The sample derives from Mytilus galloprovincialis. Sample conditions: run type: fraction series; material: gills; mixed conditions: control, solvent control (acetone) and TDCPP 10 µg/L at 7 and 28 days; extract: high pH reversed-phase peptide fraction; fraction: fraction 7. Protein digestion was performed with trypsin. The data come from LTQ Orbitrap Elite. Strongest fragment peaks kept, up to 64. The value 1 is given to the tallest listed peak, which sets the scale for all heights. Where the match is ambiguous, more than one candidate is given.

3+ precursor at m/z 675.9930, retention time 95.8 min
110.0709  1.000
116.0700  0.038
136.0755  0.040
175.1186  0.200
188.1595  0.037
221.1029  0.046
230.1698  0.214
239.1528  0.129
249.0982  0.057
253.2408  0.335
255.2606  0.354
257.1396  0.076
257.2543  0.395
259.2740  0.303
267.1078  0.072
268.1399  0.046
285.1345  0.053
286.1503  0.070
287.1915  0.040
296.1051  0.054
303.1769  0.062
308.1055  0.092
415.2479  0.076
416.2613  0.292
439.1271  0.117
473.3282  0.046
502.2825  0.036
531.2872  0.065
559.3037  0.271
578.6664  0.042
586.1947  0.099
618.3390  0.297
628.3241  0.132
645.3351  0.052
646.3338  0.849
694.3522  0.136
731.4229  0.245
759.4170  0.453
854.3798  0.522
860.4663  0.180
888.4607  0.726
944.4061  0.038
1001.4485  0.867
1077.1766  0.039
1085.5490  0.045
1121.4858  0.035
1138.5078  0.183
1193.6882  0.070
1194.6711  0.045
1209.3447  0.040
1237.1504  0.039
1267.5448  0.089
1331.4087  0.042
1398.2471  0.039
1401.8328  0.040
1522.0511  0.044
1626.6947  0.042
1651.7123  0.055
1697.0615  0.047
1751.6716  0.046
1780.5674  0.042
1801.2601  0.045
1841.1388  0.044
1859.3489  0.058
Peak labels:
110.0709,Imm-H
1001.4485,y7+
646.3338,b5+
888.4607,b7+
854.3798,y6+
759.4170,b6+
618.3390,a5+
416.2613,y3+
559.3037,b4+
731.4229,a6+
230.1698,tag ion
175.1186,y1+
1138.5078,y8+
860.4663,a7+
694.3522,y5+
628.3241,b5-H2O+
439.1271,int(C[Carbamidomethyl]YD)
586.1947,int(FC[Carbamidomethyl]YD)
308.1055,int(FC[Carbamidomethyl])
1267.5448,y9+
415.2479,b2+
257.1396,y4-H2O++
267.1078,int(EH)
286.1503,y2-NH3+
531.2872,y4+
303.1769,y2+
249.0982,int(EH-H2O)
285.1345,int(HF)
287.1915,b1+
136.0755,Imm-Y
502.2825,b3+
1121.4858,y8-NH3+
Interpretation: [TMT6plex]-GQSGSIEHFC[Carbamidomethyl]YDIQR
Confidence in the match: 99%
Mods: a TMT 6/10/11-plex tag on the N-terminus and carbamidomethylation on C10
Mass error: -0.3 ppm
Species: Mytilus galloprovincialis
Measured neutral mass: 2024.957 Da
Order not fixed by the main ion series: none